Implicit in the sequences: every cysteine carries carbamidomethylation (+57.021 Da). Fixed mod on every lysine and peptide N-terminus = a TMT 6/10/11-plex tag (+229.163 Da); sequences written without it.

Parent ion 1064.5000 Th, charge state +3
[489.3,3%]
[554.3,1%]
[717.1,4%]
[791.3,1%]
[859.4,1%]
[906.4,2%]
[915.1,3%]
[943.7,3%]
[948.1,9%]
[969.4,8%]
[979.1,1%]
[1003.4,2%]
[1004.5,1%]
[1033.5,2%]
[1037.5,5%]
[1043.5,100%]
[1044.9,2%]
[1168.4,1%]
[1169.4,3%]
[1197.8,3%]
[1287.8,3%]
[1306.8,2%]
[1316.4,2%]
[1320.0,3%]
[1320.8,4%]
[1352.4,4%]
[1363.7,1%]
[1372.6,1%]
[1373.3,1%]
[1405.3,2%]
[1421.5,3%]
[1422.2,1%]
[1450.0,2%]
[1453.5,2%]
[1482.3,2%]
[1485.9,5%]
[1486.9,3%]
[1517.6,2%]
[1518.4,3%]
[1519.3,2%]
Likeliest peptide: GPP[+15.9949]GPM[+15.9949]GP[+15.9949]PGLAGPP[+15.9949]GESGREGSP[+15.9949]GAEGSP[+15.9949]GR, 15%; or GP[+15.9949]PGPM[+15.9949]GPP[+15.9949]GLAGPP[+15.9949]GESGREGSP[+15.9949]GAEGSP[+15.9949]GR, 15%
Observed mass: 3190.478 Da
Assignments (first sequence):
  489.3 y5
  717.1 y15++
  1169.4 y25++
  1197.8 y26++
  1320.0 y28++
  969.4 y31+++
  1287.8 b26++
  1352.4 b27++
  1037.5 a9

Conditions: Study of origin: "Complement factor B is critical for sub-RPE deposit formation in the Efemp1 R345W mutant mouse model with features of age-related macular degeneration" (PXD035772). The sample under study is from Mus musculus. Enzyme used for proteolysis: trypsin. Fragment spectra were generated by CID and measured on Orbitrap Fusion Lumos. Low-resolution MS/MS; allow 0.5 m/z on fragment masses.